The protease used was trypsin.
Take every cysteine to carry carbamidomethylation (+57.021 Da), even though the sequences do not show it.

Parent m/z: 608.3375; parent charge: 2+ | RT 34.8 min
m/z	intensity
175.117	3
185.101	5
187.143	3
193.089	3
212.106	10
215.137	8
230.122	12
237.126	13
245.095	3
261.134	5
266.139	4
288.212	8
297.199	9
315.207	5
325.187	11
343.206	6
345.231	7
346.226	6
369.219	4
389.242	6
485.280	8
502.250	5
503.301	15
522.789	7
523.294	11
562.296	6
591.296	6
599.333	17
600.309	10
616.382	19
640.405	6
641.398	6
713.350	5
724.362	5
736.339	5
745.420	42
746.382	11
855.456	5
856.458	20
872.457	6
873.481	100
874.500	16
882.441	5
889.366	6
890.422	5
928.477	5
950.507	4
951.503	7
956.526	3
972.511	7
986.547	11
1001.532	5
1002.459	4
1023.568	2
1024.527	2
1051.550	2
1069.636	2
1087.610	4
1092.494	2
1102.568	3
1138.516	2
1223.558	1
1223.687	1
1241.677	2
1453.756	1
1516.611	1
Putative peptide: GATIQELNTIR, 0.99
Elemental formula: C51H90N16O18
Calculated mass: 1214.6619 Da
Mass error: -1.2 ppm
Explained intensity: 51%
Cleavages seen: 8 of 10
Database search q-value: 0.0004
Residues whose order the peaks leave open: G1-A2, N8-T9
Matched peaks: y1 (175.117), b3-H2O (212.106), b4-H2O (325.187), y4-H2O (485.280), y4 (503.301), p-H2O 2+ (599.333), b6 (600.309), y5 (616.382), y6 (745.420), y7-H2O (855.456), y7-NH3 (856.458), y7 (873.481), b9 (928.477), y8 (986.547), b10-NH3 (1024.527), y9 (1087.610)